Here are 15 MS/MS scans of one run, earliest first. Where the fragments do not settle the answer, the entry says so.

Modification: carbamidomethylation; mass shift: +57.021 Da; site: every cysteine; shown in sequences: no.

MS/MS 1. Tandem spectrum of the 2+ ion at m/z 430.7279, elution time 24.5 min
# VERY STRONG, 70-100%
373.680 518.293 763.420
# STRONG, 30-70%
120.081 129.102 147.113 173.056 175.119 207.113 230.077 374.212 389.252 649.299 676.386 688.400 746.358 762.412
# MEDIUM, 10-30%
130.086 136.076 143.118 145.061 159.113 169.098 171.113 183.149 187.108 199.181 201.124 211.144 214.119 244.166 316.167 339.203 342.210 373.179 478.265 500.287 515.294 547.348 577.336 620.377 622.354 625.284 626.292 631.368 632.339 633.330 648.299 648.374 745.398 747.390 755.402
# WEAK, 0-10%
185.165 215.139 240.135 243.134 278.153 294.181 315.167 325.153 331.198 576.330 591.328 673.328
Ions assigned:
* 175.119 = y1 +R
* 389.252 = y3 +TL
* 518.293 = y4 +E
* 688.400 = y6 +GL
* 173.056 = b2 +DG
* 230.077 = b3 +G
* 500.287 = y4-H2O
* 325.153 = b4-H2O
* 145.061 = a2
Top candidate: DGGLETLR
P(correct): 95%
Also possible: n/a
Modifications: none
Precursor error: +1.5 ppm
Neutral mass: 859.441 Da
Cleavage: one end was not made by the enzyme

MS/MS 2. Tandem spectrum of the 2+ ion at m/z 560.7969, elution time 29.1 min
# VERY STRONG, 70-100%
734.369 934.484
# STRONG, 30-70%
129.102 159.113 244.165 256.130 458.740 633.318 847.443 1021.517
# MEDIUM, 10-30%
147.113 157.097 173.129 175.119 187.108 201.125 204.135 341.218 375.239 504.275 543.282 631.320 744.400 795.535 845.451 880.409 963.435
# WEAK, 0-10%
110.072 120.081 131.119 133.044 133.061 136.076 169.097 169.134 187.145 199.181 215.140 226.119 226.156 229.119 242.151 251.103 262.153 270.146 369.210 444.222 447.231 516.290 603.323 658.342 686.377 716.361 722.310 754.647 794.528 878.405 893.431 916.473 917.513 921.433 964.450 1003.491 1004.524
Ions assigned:
* 175.119 = y1 +R
* 262.153 = y2 +S
* 375.239 = y3 +I
* 504.275 = y4 +E
* 633.318 = y5 +E
* 734.369 = y6 +T
* 847.443 = y7 +L
* 934.484 = y8 +S
* 1021.517 = y9 +S
* 187.108 = b2 +VS
* 716.361 = y6-H2O
* 916.473 = y8-H2O
* 458.740 = y8-H2O++
* 1003.491 = y9-H2O
* 169.097 = b2-H2O
* 256.130 = b3-H2O
* 369.210 = b4-H2O
* 159.113 = a2
* 173.129 = int SL-CO
* 187.145 = int LT-CO
* 201.125 = int SL
* 215.140 = int LT
Top candidate: VSSLTEEISR
P(correct): 99%
Also possible: n/a
Modifications: none
Precursor error: +1.9 ppm
Neutral mass: 1119.579 Da
Cleavage: one end was not made by the enzyme

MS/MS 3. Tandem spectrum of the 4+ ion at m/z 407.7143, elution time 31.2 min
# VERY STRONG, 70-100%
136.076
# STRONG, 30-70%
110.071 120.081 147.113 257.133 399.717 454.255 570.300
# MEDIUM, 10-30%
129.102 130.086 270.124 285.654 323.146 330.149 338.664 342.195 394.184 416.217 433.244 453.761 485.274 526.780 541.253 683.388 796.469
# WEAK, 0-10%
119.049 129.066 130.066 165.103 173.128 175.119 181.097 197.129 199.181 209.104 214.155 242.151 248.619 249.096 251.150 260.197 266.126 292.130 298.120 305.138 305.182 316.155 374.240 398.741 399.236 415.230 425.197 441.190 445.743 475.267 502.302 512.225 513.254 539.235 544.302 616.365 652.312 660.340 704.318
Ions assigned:
* 147.113 = y1 +K
* 305.182 = y3 +GT
* 433.244 = y4 +Q
* 570.300 = y5 +H
* 285.654 = y5++
* 683.388 = y6 +I
* 342.195 = y6++
* 796.469 = y7 +L
* 398.741 = y7++
* 544.302 = y9++ +YQ
* 323.146 = b3 +GQH
* 394.184 = b4 +A
* 541.253 = b5 +F
* 704.318 = b6 +Y
* 129.102 = y1-H2O
* 130.086 = y1-NH3
* 415.230 = y4-H2O
* 416.217 = y4-NH3
* 453.761 = y8-H2O++
* 454.255 = y8-NH3++
* 305.138 = b3-H2O
* 513.254 = a5
* 209.104 = int HA
* 214.155 = int QL-CO
* 242.151 = int QL
* 251.150 = int IH
* 266.126 = int QH
* 292.130 = int YQ
* 110.071 = imm H
* 120.081 = imm F
* 136.076 = imm Y
Top candidate: GQHAFYQLIHQGTK
P(correct): 99%
Also possible: n/a
Modifications: none
Precursor error: +0.9 ppm
Neutral mass: 1626.828 Da
Cleavage: one end was not made by the enzyme

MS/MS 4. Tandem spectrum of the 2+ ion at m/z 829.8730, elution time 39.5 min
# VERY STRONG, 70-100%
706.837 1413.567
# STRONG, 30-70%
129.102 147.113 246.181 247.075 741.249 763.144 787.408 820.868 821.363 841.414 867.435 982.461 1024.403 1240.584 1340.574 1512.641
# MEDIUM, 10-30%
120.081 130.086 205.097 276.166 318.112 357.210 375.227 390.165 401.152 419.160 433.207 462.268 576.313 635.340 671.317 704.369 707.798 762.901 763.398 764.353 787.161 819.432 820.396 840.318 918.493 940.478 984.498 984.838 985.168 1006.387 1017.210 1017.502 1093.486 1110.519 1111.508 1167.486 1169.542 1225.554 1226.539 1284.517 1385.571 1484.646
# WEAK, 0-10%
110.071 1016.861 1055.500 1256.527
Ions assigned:
* 147.113 = y1 +K
* 246.181 = y2 +V
* 375.227 = y3 +E
* 635.340 = y5 +PY
* 819.432 = y7 +PS
* 918.493 = y8 +V
* 1055.500 = y9 +D[Cation:Na]
* 1169.542 = y10 +N
* 1240.584 = y11 +A
* 671.317 = y12++ +T
* 706.837 = y13++ +A
* 764.353 = y14++ +D
* 247.075 = b2 +MD
* 318.112 = b3 +A
* 419.160 = b4 +T
* 741.249 = b7 +AND[Cation:Na]
* 840.318 = b8 +V
* 1024.403 = b10 +PS
* 1284.517 = b12 +PY
* 1413.567 = b13 +E
* 1512.641 = b14 +V
* 129.102 = y1-H2O
* 130.086 = y1-NH3
* 357.210 = y3-H2O
* 401.152 = b4-H2O
* 1006.387 = b10-H2O
* 1256.527 = a12
* 1385.571 = a13
* 820.868 = parent-H2O++
* 821.363 = parent-NH3++
* 390.165 = int PYE
Top candidate: MDATANDVPSPYEVK + a sodium ion in place of a proton (+21.982 Da) (site open)
P(correct): 90%
Also possible: n/a
Neutral mass: 1657.731 Da

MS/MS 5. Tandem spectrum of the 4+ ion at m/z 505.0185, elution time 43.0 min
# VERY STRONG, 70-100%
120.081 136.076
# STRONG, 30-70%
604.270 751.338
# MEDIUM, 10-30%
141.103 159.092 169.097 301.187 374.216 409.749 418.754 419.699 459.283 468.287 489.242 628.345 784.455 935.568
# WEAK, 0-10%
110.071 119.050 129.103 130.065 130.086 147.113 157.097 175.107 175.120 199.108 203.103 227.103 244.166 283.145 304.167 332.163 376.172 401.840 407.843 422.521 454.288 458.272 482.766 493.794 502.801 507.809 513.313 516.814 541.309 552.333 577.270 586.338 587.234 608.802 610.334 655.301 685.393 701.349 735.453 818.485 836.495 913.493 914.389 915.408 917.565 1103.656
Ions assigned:
* 175.120 = y1 +R
* 374.216 = y3 +AQ
* 489.242 = y4 +D
* 604.270 = y5 +N[Deamidated]
* 751.338 = y6 +F
* 376.172 = y6++
* 735.453 = b7
* 836.495 = b8 +T
* 418.754 = b8++
* 935.568 = b9 +V
* 468.287 = b9++
* 516.814 = b10++ +P
* 1103.656 = b11 +A
* 552.333 = b11++
* 818.485 = b8-H2O
* 409.749 = b8-H2O++
* 917.565 = b9-H2O
* 459.283 = b9-H2O++
* 507.809 = b10-H2O++
* 141.103 = int PA-CO
* 169.097 = int PA
* 332.163 = int PAY
* 110.071 = imm H
* 120.081 = imm F
* 136.076 = imm Y
Top candidate: KVTHAVVTVPAYFN[Deamidated]DAQR
P(correct): 99%
Also possible: n/a
Modifications: deamidation on N14
Precursor error: +1.0 ppm
Neutral mass: 2016.045 Da

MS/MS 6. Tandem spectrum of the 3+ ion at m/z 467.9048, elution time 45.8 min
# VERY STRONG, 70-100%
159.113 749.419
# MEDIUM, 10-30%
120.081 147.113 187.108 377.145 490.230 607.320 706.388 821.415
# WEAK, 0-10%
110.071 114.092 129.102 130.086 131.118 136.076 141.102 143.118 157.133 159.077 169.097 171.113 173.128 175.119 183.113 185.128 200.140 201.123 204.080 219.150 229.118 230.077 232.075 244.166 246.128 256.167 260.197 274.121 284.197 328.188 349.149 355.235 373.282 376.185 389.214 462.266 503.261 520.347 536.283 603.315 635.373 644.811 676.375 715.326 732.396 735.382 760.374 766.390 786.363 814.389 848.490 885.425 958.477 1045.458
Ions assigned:
* 147.113 = y1 +K
* 244.166 = y2 +P
* 958.477 = y7
* 644.811 = y10++ +CAV
* 274.121 = b2 +LC
* 129.102 = y1-H2O
* 130.086 = y1-NH3
* 246.128 = a2
* 110.071 = imm H
* 136.076 = imm Y
Top candidate: LCAVYEHWVPK
P(correct): 70%
Also possible: n/a
Neutral mass: 1400.693 Da

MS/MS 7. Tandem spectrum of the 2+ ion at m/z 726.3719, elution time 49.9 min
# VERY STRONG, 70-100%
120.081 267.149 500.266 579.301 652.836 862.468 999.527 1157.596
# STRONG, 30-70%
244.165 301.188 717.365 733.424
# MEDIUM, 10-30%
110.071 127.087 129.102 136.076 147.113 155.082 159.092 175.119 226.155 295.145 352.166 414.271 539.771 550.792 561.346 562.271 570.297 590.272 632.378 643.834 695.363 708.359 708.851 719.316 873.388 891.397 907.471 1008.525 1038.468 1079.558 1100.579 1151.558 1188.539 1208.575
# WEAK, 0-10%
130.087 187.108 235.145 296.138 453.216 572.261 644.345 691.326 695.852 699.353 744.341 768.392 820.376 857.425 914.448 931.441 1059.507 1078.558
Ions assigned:
* 147.113 = y1 +K
* 244.165 = y2 +P
* 301.188 = y3 +G
* 414.271 = y4 +L
* 632.378 = y6 +AF
* 733.424 = y7 +T
* 862.468 = y8 +E
* 999.527 = y9 +H
* 500.266 = y9++
* 1100.579 = y10 +T
* 550.792 = y10++
* 1157.596 = y11 +G
* 579.301 = y11++
* 652.836 = y12++ +F
* 295.145 = b2 +FF
* 352.166 = b3 +G
* 453.216 = b4 +T
* 590.272 = b5 +H
* 719.316 = b6 +E
* 891.397 = b8 +TA
* 1038.468 = b9 +F
* 1151.558 = b10 +L
* 1208.575 = b11 +G
* 129.102 = y1-H2O
* 130.087 = y1-NH3
* 226.155 = y2-H2O
* 570.297 = y11-H2O++
* 643.834 = y12-H2O++
* 572.261 = b5-H2O
* 873.388 = b8-H2O
* 267.149 = a2
* 717.365 = parent-H2O++
* 127.087 = int GP-CO
* 155.082 = int GP
* 296.138 = int GTH
* 110.071 = imm H
* 120.081 = imm F
Top candidate: FFGTHETAFLGPK
P(correct): 99%
Also possible: n/a
Modifications: none
Precursor error: +3.3 ppm
Neutral mass: 1450.729 Da
Cleavage: one end was not made by the enzyme

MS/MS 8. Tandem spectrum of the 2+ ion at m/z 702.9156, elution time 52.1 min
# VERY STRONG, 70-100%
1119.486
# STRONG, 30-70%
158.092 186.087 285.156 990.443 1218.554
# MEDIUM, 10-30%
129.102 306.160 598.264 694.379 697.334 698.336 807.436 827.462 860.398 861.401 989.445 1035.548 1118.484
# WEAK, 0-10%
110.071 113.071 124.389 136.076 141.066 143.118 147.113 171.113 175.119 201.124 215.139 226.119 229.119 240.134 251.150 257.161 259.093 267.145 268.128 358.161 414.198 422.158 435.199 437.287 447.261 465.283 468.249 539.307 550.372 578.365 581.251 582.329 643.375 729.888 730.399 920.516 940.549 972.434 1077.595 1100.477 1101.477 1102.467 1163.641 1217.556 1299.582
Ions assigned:
* 147.113 = y1 +K
* 447.261 = y4 +TAQ
* 643.375 = y6 +PV
* 827.462 = y8 +PS
* 940.549 = y9 +L
* 1077.595 = y10 +H
* 539.307 = y10++
* 215.139 = b2 +IT
* 465.283 = b4 +IH
* 578.365 = b5 +L
* 129.102 = y1-H2O
* 257.161 = y2-H2O
* 437.287 = a4
* 550.372 = a5
* 110.071 = imm H
Top candidate: ITIHLPSPVTAQK
P(correct): 90%
Also possible: n/a
Modifications: none
Precursor error: +2.1 ppm
Neutral mass: 1403.817 Da
Cleavage: one end was not made by the enzyme

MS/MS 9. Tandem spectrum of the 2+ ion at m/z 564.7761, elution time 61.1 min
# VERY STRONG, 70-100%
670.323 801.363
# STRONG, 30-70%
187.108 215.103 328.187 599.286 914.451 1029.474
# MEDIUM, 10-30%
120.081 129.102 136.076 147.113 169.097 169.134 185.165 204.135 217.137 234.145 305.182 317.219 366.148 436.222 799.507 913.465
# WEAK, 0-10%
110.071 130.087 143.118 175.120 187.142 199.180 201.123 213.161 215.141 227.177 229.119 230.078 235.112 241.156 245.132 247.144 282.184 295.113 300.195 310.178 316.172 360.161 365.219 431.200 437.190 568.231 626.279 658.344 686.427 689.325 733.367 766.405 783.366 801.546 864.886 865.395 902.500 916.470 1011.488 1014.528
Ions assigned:
* 147.113 = y1 +K
* 234.145 = y2 +S
* 305.182 = y3 +A
* 436.222 = y4 +M
* 599.286 = y5 +Y
* 670.323 = y6 +A
* 801.363 = y7 +M
* 914.451 = y8 +L
* 1029.474 = y9 +D
* 215.103 = b2 +VD
* 328.187 = b3 +L
* 129.102 = y1-H2O
* 130.087 = y1-NH3
* 310.178 = b3-H2O
* 187.108 = a2
* 300.195 = a3
* 201.123 = int DL-CO
* 217.137 = int LM-CO
* 229.119 = int DL
* 245.132 = int LM
* 295.113 = int YM
* 316.172 = int LMA
* 360.161 = int DLM
* 366.148 = int MAY
* 431.200 = int DLMA
* 136.076 = imm Y
Top candidate: VDLMAYMASK
P(correct): 99%
Also possible: n/a
Modifications: none
Precursor error: +1.9 ppm
Neutral mass: 1127.538 Da
Cleavage: one end was not made by the enzyme

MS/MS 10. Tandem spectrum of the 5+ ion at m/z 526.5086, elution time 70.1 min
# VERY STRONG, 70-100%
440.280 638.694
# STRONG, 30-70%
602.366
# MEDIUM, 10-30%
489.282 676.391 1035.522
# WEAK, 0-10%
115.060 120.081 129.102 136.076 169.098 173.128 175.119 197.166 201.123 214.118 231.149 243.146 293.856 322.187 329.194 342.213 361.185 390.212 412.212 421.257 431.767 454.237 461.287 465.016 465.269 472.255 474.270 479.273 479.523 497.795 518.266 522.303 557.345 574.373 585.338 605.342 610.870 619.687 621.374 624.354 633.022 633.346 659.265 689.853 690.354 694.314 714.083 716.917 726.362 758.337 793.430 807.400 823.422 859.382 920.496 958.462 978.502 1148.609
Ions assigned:
* 175.119 = y1 +R
* 329.194 = y3 +PG
* 440.280 = y8++
* 293.856 = y8+++
* 497.795 = y9++ +D
* 716.917 = y13++
* 619.687 = y17+++
* 638.694 = y18+++ +G
* 676.391 = y19+++ +I
* 714.083 = y20+++ +I
* 243.146 = b2 +KN
* 342.213 = b3 +V
* 489.282 = b4 +F
* 602.366 = b5 +I
* 431.767 = y8-NH3++
* 472.255 = b4-NH3
* 585.338 = b5-NH3
* 461.287 = a4
* 574.373 = a5
* 169.098 = int PA
* 214.118 = int NV
* 361.185 = int NVF
* 474.270 = int NVFI
* 120.081 = imm F
Top candidate: KNVFIIGAT[Dehydrated]NRPDIIDPAILRPGR
P(correct): 80%
Also possible: n/a
Neutral mass: 2627.507 Da

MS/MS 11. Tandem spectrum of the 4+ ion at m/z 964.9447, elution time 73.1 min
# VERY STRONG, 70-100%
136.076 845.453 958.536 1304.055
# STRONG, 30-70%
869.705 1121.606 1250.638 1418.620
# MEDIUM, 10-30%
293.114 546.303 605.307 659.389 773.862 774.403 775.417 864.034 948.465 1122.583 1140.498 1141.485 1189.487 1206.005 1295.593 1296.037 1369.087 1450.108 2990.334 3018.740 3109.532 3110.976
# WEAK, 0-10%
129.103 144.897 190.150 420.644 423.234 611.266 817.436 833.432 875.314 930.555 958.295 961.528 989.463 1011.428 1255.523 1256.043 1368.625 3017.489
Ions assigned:
* 605.307 = y5
* 833.432 = y7 +EV
* 948.465 = y8 +D
* 1418.620 = y12
* 773.862 = y13++ +K
* 1011.428 = y16++ +CEW
* 1140.498 = y18++ +EE
* 1255.523 = y20++ +TE
* 1304.055 = y21++ +P
* 869.705 = y21+++
* 1450.108 = y23++ +YE
* 546.303 = b4
* 659.389 = b5 +I
* 774.403 = b6 +N[Deamidated]
* 845.453 = b7 +A
* 423.234 = b7++
* 958.536 = b8 +I
* 1121.606 = b9 +Y
* 1250.638 = b10 +E
* 129.103 = y1-H2O
* 989.463 = b16-H2O++
* 293.114 = int YE
* 136.076 = imm Y
Top candidate: RFEIIN[Deamidated]AIYEPTEEECEWKPDEEDEVSEELK
P(correct): 85%
Also possible: n/a
Modifications: deamidation on N6
Precursor error: +7.8 ppm
Neutral mass: 3855.750 Da

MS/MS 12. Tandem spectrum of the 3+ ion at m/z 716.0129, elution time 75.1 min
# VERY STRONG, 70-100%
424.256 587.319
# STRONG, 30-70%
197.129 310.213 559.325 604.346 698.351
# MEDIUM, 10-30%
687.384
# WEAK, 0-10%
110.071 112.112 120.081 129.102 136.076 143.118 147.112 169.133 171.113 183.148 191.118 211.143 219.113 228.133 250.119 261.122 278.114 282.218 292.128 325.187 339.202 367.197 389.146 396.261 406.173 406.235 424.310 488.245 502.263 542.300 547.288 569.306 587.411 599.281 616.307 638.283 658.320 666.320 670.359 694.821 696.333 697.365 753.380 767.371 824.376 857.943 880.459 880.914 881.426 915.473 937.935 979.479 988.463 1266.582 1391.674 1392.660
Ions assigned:
* 666.320 = y6
* 767.371 = y7 +T
* 880.459 = y8 +L
* 638.283 = y13++
* 694.821 = y14++ +I
* 824.376 = y16++ +CV
* 880.914 = y17++ +L
* 937.935 = y18++ +N
* 988.463 = y19++ +T
* 171.113 = b2 +GI
* 1266.582 = b13
* 261.122 = y4-NH3++
* 143.118 = a2
* 120.081 = imm F
Top candidate: GITNLCVIGGDGSLTGADTFR, carrying a sodium ion in place of a proton (+21.982 Da) at an undetermined site
P(correct): 40%
Also possible: n/a
Neutral mass: 2145.017 Da

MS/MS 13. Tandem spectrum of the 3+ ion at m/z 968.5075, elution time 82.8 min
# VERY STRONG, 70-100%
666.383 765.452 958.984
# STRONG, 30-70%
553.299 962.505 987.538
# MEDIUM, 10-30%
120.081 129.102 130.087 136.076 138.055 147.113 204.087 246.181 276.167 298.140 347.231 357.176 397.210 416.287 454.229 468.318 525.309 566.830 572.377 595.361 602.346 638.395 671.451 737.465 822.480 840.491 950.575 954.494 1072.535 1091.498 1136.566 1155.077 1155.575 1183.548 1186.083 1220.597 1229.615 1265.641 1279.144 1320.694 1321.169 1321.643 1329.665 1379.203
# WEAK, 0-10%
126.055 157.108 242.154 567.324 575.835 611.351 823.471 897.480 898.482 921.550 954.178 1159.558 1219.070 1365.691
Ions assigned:
* 147.113 = y1 +K
* 246.181 = y2 +V
* 347.231 = y3 +T
* 987.538 = y9
* 1155.077 = y21++
* 595.361 = b5
* 822.480 = b7 +QV
* 921.550 = b8 +V
* 525.309 = b9++ +Q
* 575.835 = b10++ +T
* 611.351 = b11++ +A
* 958.984 = b17++
* 1136.566 = b20++ +PEE
* 1186.083 = b21++ +V
* 1229.615 = b22++ +S
* 1279.144 = b23++ +V
* 1329.665 = b24++ +T
* 1379.203 = b25++ +V
* 129.102 = y1-H2O
* 130.087 = y1-NH3
* 1365.691 = y25-NH3++
* 566.830 = b10-H2O++
* 567.324 = b10-NH3++
* 602.346 = b11-H2O++
* 1220.597 = b22-H2O++
* 1321.169 = b24-NH3++
* 962.505 = parent-H2O+++
* 357.176 = int IDQ
* 666.383 = int PLIDQV
* 1155.575 = y21++ isotope
Top candidate: RPLIDQVVQTALSETQDPEEVSVTVK, carrying a sodium ion in place of a proton (+21.982 Da) at an undetermined site
P(correct): 85%
Also possible: n/a
Neutral mass: 2902.501 Da

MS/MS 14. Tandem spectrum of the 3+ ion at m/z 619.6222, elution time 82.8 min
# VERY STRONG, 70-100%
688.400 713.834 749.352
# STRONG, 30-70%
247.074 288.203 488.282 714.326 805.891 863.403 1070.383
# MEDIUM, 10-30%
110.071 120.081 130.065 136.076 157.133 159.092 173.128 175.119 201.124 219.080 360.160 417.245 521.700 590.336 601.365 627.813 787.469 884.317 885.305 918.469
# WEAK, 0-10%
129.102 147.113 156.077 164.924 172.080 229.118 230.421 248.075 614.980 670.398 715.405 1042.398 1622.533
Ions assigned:
* 175.119 = y1 +R
* 288.203 = y2 +L
* 417.245 = y3 +E
* 488.282 = y4 +A
* 601.365 = y5 +L
* 688.400 = y6 +S
* 787.469 = y7 +V
* 627.813 = y11++
* 713.834 = y13++ +GD
* 749.352 = y14++ +A
* 805.891 = y15++ +L
* 863.403 = y16++ +D
* 247.074 = b2 +MD
* 360.160 = b3 +L
* 884.317 = b9
* 1070.383 = b10 +W
* 670.398 = y6-H2O
* 219.080 = a2
* 1042.398 = a10
* 173.128 = int SL-CO
* 201.124 = int SL
* 229.118 = int DL
* 159.092 = imm W
Top candidate: MDLAGDSDGWVSLAELR with a sodium ion in place of a proton (+21.982 Da) (unlocalised)
P(correct): 90%
Also possible: n/a
Neutral mass: 1855.845 Da

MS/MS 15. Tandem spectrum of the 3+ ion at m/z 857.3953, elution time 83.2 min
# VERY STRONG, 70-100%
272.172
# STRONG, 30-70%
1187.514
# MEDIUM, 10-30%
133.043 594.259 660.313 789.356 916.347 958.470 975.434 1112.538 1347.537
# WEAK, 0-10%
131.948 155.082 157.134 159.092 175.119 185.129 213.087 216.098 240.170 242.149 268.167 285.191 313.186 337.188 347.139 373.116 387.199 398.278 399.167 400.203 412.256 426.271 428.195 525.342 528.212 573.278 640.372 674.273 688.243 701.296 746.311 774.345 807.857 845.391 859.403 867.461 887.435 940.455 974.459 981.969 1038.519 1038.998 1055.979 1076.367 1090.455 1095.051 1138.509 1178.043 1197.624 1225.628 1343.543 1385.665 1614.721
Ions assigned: nothing assigned
Top candidate: no confident match
Neutral mass: 2569.164 Da

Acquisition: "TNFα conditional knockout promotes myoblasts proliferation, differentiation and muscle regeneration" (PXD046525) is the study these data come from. The biological material was derived from Mus musculus. Experimental condition: material: primary myoblasts; genotype: floxed control (Tnf flox); time: 2 days differentiation; extract: cytoplasmic protein fraction. Enzymatic digestion was performed using trypsin. Mass spectrometer: Orbitrap Exploris 480. Fragmentation method: HCD.